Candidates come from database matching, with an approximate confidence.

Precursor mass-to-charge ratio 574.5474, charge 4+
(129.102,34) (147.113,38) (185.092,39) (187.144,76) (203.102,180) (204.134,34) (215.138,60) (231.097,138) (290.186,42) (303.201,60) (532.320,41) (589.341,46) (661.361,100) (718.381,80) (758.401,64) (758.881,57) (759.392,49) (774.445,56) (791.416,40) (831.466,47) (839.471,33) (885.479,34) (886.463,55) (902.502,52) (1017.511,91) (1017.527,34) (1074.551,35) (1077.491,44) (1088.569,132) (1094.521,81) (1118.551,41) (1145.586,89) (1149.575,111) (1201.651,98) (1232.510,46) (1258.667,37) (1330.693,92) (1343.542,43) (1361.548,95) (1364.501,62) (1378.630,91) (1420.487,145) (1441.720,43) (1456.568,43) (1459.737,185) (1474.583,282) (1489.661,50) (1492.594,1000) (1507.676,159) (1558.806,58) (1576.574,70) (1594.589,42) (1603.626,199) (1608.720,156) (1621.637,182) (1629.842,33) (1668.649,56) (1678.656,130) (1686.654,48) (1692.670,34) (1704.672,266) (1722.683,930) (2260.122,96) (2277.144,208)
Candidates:
  QKH[+57.0215]SQAVEELADQLEQTKR 25%
  QK[+57.0215]HSQAVEELADQLEQTKR 20%
  [+57.0215]-QKHSQAVEELADQLEQTKR 20%
  QKHSQAVE[+57.0215]ELADQLEQTKR 5%
Localization is not certain.
Precursor neutral mass: 2294.160 Da
Assignments under the best match: {"y12+": 1459.737, "y9+": 1088.569, "y5+": 661.361, "y10+": 1201.651, "y11+": 1330.693, "b9+": 1094.521, "y13+": 1558.806, "y6+": 774.445, "y7+": 902.502, "b9-NH3+": 1077.491, "y12-H2O+": 1441.720, "y4+": 532.320, "y7-NH3+": 885.479, "y8+": 1017.527, "y14+": 1629.842}

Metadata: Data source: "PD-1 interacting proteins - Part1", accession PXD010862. Source organism: Mus musculus. Sample details: material: CD4+ effector T cells; extract: Strep-Tactin affinity purification of PD-1 complexes. The proteins had been digested by trypsin. MS/MS acquired on Orbitrap Fusion Lumos. The peak lists were processed by MaxQuant, which moves fragments of known charge to their 1+ m/z.